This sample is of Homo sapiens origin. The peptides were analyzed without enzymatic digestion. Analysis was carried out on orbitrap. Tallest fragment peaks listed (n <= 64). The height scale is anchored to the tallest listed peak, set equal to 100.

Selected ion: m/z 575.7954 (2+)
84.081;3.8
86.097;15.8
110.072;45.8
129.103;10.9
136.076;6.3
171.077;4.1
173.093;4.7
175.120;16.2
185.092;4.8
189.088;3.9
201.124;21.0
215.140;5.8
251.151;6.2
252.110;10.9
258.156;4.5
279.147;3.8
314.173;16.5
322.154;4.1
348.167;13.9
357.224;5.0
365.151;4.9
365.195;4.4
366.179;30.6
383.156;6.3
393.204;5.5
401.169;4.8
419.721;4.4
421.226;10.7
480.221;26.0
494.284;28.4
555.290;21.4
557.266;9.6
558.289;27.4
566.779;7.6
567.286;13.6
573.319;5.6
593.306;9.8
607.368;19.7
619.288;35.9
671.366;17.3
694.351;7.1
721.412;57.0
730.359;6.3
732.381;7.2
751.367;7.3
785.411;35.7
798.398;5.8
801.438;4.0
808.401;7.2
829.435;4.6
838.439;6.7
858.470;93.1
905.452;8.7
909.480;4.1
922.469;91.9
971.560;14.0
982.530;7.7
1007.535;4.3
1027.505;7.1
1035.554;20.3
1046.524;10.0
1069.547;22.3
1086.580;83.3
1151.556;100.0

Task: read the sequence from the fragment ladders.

Neutral mass 1149.576 Da (precursor m/z 575.7954, 2+).

y series, read from the C-terminus, beginning at water plus a proton (19.018):
y1 175.120: +156.102 = R
y2 322.154: +147.034 = M(+15.99)
y3 421.226: +99.072 = V
y4 558.289: +137.063 = H
y5 671.366: +113.077 = L/I
y6 785.411: +114.045 = N
y7 922.469: +137.058 = H
y8 1035.554: +113.085 = L/I
Beyond the last y ion, up to the whole peptide (MH+): 115.03 = D

b series, read from the N-terminus, beginning at a proton (1.007):
b 366.179: +365.172 = an open gap
b 480.221: +114.042 = N
b 593.306: +113.085 = L/I
b 730.359: +137.053 = H
b 829.435: +99.076 = V
MH+ less water exceeds the last b ion by 303.14, corresponding to a gap that could be M(+15.99) + R

Spectrum assigned to DIHNIHVM[Oxidation]R (calc. 1149.571 Da). Note that the steps do not separate L from I.

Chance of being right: 0.99
Interpreted peaks: 858.470 (y(7)-CH4SO), 922.469 (y(7)), 721.412 (y(6)-CH4SO), 110.072 (imm H), 785.411 (y(6)), 366.179 (b(3)), 494.284 (y(4)-CH4SO), 558.289 (y(4)), 480.221 (b(4)), 201.124 (a(2)), 1035.554 (y(8)), 607.368 (y(5)-CH4SO), 671.366 (y(5)), 175.120 (y(1)), 86.097 (imm L/I), 971.560 (y(8)-CH4SO), 348.167 (b(3)-H2O), 567.286 (precursor-NH3++), 421.226 (y(3)), 593.306 (b(5)), 905.452 (y(7)-NH3), 730.359 (b(6)), 393.204 (y(6)++), 357.224 (y(3)-CH4SO), 829.435 (b(7)), 258.156 (y(2)-CH4SO), 365.195 (internal IHN), 322.154 (y(2)), 801.438 (a(7))